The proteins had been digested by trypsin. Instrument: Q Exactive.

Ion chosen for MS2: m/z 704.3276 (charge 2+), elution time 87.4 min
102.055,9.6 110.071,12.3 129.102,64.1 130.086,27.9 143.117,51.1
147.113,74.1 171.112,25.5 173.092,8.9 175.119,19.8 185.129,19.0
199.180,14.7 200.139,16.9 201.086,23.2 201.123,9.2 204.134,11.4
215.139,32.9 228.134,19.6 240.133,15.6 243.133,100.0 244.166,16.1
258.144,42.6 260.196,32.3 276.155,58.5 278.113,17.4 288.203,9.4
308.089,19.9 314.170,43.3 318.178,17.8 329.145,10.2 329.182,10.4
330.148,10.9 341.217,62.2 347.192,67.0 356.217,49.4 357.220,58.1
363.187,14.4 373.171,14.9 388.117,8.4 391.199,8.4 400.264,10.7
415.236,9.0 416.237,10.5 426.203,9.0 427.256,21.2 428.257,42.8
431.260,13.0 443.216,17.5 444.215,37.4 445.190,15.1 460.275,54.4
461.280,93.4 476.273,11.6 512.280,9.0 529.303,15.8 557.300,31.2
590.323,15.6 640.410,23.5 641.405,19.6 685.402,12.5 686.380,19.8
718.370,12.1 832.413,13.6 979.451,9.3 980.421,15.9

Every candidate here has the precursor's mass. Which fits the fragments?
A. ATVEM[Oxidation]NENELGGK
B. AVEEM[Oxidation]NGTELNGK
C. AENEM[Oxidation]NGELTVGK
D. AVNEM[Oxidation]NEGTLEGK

AVEEM[Oxidation]NGTELNGK, option B. Compare the matched b and y ions: 3 for A, 8 for B, 3 for C and 3 for D.

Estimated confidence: 0.99
Peaks accounted for:
mz,ion
102.055,imm E
129.102,y_1-H2O
130.086,y_1-NH3
143.117,a_2
147.113,y_1
171.112,b_2
204.134,y_2
318.178,y_3
431.260,y_4
718.370,y_7
832.413,y_8
979.451,y_9